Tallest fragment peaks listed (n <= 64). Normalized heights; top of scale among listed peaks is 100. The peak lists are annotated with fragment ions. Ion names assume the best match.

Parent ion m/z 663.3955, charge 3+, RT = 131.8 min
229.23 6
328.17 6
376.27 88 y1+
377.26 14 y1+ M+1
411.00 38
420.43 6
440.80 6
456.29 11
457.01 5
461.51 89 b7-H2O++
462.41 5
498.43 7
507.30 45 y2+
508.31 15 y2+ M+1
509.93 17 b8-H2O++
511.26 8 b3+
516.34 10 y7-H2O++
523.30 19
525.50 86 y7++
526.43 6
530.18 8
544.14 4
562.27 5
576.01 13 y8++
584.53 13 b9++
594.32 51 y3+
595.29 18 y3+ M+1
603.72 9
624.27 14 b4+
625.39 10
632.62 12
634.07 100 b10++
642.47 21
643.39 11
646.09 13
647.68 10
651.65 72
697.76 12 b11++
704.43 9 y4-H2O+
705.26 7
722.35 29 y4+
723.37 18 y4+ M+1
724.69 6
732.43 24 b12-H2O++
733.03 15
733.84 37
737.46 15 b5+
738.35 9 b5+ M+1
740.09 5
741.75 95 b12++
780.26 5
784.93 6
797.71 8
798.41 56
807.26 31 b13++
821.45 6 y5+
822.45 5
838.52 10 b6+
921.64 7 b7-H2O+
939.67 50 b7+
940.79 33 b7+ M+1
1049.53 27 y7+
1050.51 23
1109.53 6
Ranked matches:
* [TMT6plex]-APILITTPMVQSMK[TMT6plex] [99%]
PTMs: a TMT 6/10/11-plex tag on the N-terminus and a TMT 6/10/11-plex tag on K14 | Chemical formula: C84[13C]8H160N18[15N]2O23S2 | Theoretical neutral mass: 1987.1616 Da | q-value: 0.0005 | Observed mass: 1987.165 Da | Order not fixed by the main ion series: A1-I3, P8-M9

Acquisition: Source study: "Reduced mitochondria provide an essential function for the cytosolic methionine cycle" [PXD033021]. The sample originates from Paratrimastix pyriformis. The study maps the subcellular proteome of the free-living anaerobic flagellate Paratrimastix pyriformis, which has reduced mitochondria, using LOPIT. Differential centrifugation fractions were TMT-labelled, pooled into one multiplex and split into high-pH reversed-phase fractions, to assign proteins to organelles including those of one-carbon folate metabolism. Proteolysis: trypsin. Spectra from Orbitrap Fusion, fragmentation method CID. Low-resolution MS/MS; allow 0.5 m/z on fragment masses.